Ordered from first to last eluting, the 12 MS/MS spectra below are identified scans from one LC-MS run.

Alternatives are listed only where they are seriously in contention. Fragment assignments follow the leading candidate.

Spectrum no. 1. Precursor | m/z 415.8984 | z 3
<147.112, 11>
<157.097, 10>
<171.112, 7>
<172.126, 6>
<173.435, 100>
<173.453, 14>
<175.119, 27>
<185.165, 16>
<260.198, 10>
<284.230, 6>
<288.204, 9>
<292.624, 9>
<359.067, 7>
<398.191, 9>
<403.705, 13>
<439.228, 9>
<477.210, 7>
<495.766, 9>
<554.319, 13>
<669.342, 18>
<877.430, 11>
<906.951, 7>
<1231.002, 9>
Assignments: y(5) = 669.342; b(8)++ = 403.705; y(4) = 554.319; y(7) = 877.430; y(1) = 147.112; b(2) = 157.097; y(7)++ = 439.228; y(8)++ = 495.766
Proposed peptide: GVVIAHDNRHK, 0.99

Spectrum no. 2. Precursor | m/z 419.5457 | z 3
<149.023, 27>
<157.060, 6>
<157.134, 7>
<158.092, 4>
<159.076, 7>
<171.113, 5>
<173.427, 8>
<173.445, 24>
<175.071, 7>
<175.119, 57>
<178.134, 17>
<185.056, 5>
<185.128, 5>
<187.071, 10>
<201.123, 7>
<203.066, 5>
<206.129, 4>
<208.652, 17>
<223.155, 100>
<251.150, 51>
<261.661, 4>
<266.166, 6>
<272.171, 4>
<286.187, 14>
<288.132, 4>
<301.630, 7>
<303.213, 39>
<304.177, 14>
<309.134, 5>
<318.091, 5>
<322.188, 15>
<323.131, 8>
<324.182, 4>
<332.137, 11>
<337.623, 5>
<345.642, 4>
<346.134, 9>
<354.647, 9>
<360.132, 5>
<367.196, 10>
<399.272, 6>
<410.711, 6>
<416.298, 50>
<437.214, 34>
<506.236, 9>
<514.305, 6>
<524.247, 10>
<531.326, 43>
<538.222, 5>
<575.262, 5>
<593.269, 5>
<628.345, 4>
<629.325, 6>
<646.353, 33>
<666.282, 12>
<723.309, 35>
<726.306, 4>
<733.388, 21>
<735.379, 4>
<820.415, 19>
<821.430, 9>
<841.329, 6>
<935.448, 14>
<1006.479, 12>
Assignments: a(2) = 223.155; y(1) = 175.119; b(2) = 251.150; y(3) = 416.298; y(4) = 531.326; y(2) = 303.213; b(4) = 437.214; y(5) = 646.353; y(6) = 733.388; y(7) = 820.415; y(3)++ = 208.652; b(3) = 322.188; b(3)-H2O = 304.177; y(8) = 935.448; y(2)-NH3 = 286.187; y(9) = 1006.479; b(5) = 524.247; y(6)++ = 367.196; internal AD = 187.071; b(5)-H2O = 506.236; b(7)-H2O++ = 354.647; internal SS = 175.071; internal AD-CO = 159.076; internal IA-CO = 157.134; y(4)++ = 266.166; internal SS-H2O = 157.060; y(5)-NH3 = 629.325; y(7)++ = 410.711; b(8) = 841.329; y(3)-NH3 = 399.272; internal SDD = 318.091; b(6)-H2O = 593.269; internal DS-H2O = 185.056; internal DS = 203.066; internal IA = 185.128; y(5)-H2O = 628.345; y(1)-NH3 = 158.092; b(7) = 726.306
Proposed peptide: HIADSSDDLKR, 0.99

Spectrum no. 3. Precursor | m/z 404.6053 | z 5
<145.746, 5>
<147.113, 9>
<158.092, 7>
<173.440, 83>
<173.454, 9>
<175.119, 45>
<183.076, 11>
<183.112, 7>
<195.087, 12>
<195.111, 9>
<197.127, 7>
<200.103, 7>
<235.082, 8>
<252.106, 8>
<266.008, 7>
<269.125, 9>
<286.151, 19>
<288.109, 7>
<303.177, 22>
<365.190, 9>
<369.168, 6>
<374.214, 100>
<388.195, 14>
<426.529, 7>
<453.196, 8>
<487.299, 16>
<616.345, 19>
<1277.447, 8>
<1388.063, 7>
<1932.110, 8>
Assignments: y(3) = 374.214; y(1) = 175.119; y(2) = 303.177; y(2)-NH3 = 286.151; y(4) = 487.299; b(3) = 365.190; y(1)-NH3 = 158.092; internal AQ = 200.103
Proposed peptide: LNHYKDM(ox)DKEEIIAQR, 0.90

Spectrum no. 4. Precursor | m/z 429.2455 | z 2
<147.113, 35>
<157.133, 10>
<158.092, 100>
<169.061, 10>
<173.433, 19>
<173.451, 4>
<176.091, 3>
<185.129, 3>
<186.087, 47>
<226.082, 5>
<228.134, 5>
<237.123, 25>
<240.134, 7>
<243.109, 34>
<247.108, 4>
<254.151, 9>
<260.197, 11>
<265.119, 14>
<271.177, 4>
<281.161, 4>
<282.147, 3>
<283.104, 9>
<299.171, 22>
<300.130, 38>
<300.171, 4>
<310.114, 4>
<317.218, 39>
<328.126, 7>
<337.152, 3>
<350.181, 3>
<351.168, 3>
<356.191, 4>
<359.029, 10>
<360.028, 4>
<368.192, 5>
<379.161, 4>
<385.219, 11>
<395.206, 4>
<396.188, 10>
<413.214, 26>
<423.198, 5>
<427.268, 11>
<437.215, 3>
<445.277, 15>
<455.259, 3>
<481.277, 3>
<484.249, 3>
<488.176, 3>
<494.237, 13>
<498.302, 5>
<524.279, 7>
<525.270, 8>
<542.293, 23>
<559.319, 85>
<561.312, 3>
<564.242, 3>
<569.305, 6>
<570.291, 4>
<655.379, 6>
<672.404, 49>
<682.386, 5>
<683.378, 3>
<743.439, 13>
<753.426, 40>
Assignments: a(2) = 158.092; y(5) = 559.319; y(6) = 672.404; b(2) = 186.087; y(3) = 317.218; internal NQG = 300.130; y(1) = 147.113; internal NQ = 243.109; b(4) = 413.214; y(5)-NH3 = 542.293; b(3) = 299.171; y(4) = 445.277; y(7) = 743.439; y(2) = 260.197; y(4)-H2O = 427.268; a(4) = 385.219; internal AI-CO = 157.133; b(2)-NH3 = 169.061; b(4)-NH3 = 396.188; y(6)-NH3 = 655.379; internal IN = 228.134; internal INQ = 356.191; b(3)-H2O = 281.161; b(4)-H2O = 395.206; a(3) = 271.177; internal AI = 185.129; b(3)-NH3 = 282.147
Proposed peptide: NAINQGIK, 0.99

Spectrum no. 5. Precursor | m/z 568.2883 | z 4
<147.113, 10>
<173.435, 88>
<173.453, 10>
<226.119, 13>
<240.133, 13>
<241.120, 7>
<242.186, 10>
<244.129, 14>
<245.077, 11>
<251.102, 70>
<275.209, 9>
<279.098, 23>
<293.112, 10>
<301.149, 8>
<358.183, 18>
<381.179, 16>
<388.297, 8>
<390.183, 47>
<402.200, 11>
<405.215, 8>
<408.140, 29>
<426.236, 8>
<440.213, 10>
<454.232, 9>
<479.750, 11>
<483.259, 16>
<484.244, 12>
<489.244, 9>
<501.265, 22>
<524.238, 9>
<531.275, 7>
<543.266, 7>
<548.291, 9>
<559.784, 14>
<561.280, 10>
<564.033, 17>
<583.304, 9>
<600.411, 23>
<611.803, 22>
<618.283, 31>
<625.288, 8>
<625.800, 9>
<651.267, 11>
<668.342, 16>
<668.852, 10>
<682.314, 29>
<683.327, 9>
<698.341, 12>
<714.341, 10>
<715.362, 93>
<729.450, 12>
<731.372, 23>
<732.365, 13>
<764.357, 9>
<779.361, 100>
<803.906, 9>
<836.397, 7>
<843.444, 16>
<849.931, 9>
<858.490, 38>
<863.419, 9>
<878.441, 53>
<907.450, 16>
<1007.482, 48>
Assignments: y(7) = 779.361; b(7) = 715.362; y(7)++ = 390.183; y(6) = 682.314; internal DEY = 408.140; b(5) = 501.265; b(7)++ = 358.183; precursor-NH3++++ = 564.033; b(5)-H2O = 483.259; b(8) = 843.444; y(8) = 907.450; y(7)-H2O++ = 381.179; internal DK = 244.129; b(5)-NH3 = 484.244; b(7)-NH3 = 698.341; internal DE = 245.077; b(9)++ = 479.750; b(4) = 402.200; internal EY = 293.112; y(12)++ = 714.341; y(1) = 147.113; internal IK = 242.186; y(4) = 524.238; b(11)++ = 625.800; b(6)-NH3 = 583.304; y(8)++ = 454.232; b(3) = 301.149; y(5) = 625.288
Proposed peptide: KGDTVVDKDEYIKPGTTM(ox)EK, 0.99

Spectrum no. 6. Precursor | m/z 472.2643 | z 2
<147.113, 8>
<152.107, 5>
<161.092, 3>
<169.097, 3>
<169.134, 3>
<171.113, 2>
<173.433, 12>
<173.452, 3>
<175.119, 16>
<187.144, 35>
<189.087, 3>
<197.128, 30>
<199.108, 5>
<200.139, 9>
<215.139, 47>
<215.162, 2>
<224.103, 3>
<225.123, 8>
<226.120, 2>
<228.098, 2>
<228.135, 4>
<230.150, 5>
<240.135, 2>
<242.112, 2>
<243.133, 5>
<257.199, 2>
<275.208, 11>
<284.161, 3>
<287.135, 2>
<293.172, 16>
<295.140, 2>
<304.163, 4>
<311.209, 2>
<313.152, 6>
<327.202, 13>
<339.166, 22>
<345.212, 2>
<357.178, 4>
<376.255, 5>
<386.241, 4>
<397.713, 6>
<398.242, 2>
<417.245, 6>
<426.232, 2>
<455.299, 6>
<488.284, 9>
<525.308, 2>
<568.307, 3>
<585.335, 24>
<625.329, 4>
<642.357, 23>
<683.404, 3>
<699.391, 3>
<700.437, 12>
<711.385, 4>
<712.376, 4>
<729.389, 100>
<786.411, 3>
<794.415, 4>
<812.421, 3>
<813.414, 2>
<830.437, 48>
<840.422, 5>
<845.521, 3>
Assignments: y(7) = 729.389; y(8) = 830.437; b(2) = 215.139; a(2) = 187.144; b(2)-H2O = 197.128; y(5) = 585.335; y(6) = 642.357; y(1) = 175.119; y(5)++ = 293.172; y(4) = 488.284; internal IE-H2O = 225.123; y(3) = 417.245; internal SGPA = 313.152; internal IE = 243.133; y(2) = 304.163; y(7)-H2O = 711.385; y(6)-NH3 = 625.329; internal PA = 169.097; internal TS-CO = 161.092; y(8)-H2O = 812.421; b(3)-H2O = 284.161; y(5)-NH3 = 568.307; internal SGP-H2O = 224.103; internal TS = 189.087; y(8)-NH3 = 813.414; internal SGP = 242.112; y(2)-NH3 = 287.135; internal GPA = 226.120
Proposed peptide: ITSGPAIER, 0.99

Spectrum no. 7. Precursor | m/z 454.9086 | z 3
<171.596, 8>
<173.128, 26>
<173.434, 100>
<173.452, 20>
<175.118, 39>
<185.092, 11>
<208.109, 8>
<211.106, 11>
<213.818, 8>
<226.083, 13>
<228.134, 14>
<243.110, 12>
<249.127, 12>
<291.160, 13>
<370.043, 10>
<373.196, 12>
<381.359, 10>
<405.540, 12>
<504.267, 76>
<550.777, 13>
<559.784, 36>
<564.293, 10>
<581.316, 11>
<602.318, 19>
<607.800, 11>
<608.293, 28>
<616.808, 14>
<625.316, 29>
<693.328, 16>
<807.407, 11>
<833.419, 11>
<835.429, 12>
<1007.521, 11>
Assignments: y(8)++ = 504.267; y(1) = 175.118; y(9)-NH3++ = 559.784; y(10)++ = 625.316; y(5)-NH3 = 693.328; b(2) = 228.134; y(10)-NH3++ = 616.808; y(4)++ = 291.160; internal NQ = 243.110; b(2)-NH3 = 211.106; internal PS = 185.092; y(8) = 1007.521; y(4) = 581.316; y(4)-NH3 = 564.293
Proposed peptide: INQPSIESYRR, 0.99

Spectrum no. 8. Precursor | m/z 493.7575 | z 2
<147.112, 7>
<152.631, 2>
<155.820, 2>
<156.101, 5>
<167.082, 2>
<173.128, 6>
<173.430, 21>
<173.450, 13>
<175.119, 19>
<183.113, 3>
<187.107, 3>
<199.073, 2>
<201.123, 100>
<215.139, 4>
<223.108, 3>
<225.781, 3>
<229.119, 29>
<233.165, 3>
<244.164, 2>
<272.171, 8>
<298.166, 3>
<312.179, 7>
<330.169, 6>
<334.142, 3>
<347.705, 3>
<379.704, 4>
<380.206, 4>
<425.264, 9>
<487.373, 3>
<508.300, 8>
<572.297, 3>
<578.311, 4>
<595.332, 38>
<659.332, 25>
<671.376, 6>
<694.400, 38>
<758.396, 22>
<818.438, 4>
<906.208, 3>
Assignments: a(2) = 201.123; y(6)-CH4SO = 694.400; y(5)-CH4SO = 595.332; b(2) = 229.119; y(5) = 659.332; y(6) = 758.396; y(1) = 175.119; y(3) = 425.264; y(4)-CH4SO = 508.300; y(2) = 312.179; y(5)++ = 330.169; y(6)++ = 379.704; y(6)-CH4SO++ = 347.705; internal VSM(ox) = 334.142; y(4) = 572.297; internal VS = 187.107
Proposed peptide: DIVSM(ox)IHR, 0.99

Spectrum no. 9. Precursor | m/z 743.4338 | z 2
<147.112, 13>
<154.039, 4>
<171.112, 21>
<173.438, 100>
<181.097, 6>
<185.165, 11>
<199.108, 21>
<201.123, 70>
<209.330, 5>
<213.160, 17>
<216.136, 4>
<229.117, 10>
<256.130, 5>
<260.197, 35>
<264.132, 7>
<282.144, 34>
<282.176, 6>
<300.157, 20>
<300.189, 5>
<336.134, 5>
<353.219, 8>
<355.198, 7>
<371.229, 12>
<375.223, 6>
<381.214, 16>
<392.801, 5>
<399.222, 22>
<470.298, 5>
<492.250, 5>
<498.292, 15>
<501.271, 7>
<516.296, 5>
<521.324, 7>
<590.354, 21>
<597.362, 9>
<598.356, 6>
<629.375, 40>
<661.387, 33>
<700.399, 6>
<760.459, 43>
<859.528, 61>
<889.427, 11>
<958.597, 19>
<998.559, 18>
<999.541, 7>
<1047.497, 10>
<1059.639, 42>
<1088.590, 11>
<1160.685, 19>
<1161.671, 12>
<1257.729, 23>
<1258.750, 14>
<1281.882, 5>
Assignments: a(2) = 201.123; y(8) = 859.528; y(7) = 760.459; y(10) = 1059.639; y(12)++ = 629.375; y(2) = 260.197; internal PTT-H2O = 282.144; y(6) = 661.387; y(12) = 1257.729; internal PTTV = 399.222; internal PT = 199.108; y(5) = 590.354; internal VA = 171.112; internal PTT = 300.157; y(9) = 958.597; y(11) = 1160.685; internal PTTVV = 498.292; y(1) = 147.112; b(2) = 229.117; internal PTTVVV = 597.362; y(10)-H2O++ = 521.324; y(3) = 375.223; internal PT-H2O = 181.097; internal TVV = 300.189; internal SK = 216.136
Proposed peptide: DIPTTVVVASKDLK, 0.99

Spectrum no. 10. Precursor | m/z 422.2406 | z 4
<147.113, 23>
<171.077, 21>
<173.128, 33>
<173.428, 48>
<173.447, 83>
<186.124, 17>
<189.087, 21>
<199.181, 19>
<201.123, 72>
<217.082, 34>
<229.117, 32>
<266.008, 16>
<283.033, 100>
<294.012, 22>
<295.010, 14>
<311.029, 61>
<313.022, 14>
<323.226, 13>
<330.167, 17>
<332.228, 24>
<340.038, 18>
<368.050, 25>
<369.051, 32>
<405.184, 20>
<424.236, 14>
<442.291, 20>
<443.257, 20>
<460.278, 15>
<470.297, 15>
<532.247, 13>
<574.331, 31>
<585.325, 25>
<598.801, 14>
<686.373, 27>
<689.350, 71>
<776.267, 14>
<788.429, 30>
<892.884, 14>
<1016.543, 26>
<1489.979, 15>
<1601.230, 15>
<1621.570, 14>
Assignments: b(2) = 201.123; y(6) = 689.350; a(2) = 173.128; y(5) = 574.331; y(7) = 788.429; y(9) = 1016.543; y(3) = 332.228; y(1) = 147.113; y(4)-NH3 = 443.257; internal TDL = 330.167; internal DLLK = 470.297
Proposed peptide: VTDLLKDLVDNQGKK, 0.99

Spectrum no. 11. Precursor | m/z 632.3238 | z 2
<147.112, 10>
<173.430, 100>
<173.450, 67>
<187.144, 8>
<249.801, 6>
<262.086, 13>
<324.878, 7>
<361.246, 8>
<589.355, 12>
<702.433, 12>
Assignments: b(2) = 262.086; y(6) = 702.433; y(5) = 589.355; y(1) = 147.112; y(3) = 361.246
Proposed peptide: M(ox)NNWIEVTIK, 0.99

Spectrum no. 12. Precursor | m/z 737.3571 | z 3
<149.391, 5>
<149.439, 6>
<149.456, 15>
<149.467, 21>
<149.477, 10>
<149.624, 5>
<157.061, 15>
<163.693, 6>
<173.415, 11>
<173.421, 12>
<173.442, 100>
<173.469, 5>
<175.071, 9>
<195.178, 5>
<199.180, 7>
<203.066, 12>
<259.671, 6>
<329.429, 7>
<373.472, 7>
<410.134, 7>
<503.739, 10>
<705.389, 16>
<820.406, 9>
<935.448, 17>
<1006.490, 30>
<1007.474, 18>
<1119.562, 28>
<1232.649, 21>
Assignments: y(9) = 1006.490; y(10) = 1119.562; y(11) = 1232.649; y(8) = 935.448; y(6) = 705.389; b(2) = 203.066; y(9)++ = 503.739; a(2) = 175.071; y(7) = 820.406
Proposed peptide: SDSNENAFILLADDSDSIKR, 0.90

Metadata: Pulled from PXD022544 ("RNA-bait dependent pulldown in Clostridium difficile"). The sample under study is from Clostridioides difficile 630. The sample: strain: 630; material: cell lysate; extract: RNA-bait pull-down eluate (streptavidin beads). enzyme=trypsin. Spectra were recorded on Orbitrap Fusion using HCD fragmentation.